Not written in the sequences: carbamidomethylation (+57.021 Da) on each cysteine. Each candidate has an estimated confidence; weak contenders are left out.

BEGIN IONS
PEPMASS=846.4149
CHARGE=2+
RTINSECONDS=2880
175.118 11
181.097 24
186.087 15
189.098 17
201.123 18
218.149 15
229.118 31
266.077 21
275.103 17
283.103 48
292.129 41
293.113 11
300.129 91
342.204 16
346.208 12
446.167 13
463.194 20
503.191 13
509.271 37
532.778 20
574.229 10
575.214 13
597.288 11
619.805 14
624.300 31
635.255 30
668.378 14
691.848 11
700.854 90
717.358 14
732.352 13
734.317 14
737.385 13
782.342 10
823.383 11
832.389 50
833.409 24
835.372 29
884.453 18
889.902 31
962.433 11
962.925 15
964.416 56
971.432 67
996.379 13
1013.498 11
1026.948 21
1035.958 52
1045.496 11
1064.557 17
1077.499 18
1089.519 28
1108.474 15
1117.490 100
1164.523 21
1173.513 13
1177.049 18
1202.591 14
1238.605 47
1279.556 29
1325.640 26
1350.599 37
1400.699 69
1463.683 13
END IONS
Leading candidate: YQPTLGTDVGDLQER
Posterior probability: 75%
Precursor neutral mass: 1690.815 Da
Fragment annotation:
175.118,y1
275.103,b2-NH3
292.129,b2
691.848,y13-H2O^2+
700.854,y13^2+
717.358,y6
1089.519,y10
1202.591,y11
1400.699,y13

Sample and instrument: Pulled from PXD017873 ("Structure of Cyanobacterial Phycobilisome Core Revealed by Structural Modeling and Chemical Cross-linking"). Organism: Synechocystis sp. PCC 6803 substr. GT-S. Digestion: trypsin. Recorded on Q Exactive HF.